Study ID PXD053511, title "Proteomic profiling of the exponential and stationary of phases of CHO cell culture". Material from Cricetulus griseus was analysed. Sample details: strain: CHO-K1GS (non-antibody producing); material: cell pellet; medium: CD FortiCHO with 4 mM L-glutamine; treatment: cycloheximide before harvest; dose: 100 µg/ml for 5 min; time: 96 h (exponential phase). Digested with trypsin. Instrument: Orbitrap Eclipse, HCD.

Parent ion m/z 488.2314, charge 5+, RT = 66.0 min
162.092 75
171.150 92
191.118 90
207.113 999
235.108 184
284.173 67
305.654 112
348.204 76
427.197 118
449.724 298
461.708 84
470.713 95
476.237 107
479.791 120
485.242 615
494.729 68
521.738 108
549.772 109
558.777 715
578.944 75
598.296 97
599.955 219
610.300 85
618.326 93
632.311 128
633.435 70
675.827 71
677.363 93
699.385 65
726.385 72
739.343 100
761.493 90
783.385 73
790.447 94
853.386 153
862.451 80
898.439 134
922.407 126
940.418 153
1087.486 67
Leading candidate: SFPLHFDENSFFAGDKNEAHK [99%]
Modified residues: none
Elemental formula: C111H153N29O34
Calculated mass: 2436.1135 Da
Intensity explained: 64%
Species: Cricetulus griseus
Interpreted peaks:
ion	m/z
y4+++	162.092
a2	207.113
b2	235.108
y2	284.173
PLH internal	348.204
y8++	449.724
y9-H2O++	476.237
y9++	485.242
y10-H2O++	549.772
y10++	558.777
y5	598.296
PLHFD internal	610.300
y11++	632.311
y12++	675.827
y6	726.385
PLHFDE internal	739.343
y8	898.439
b9	1087.486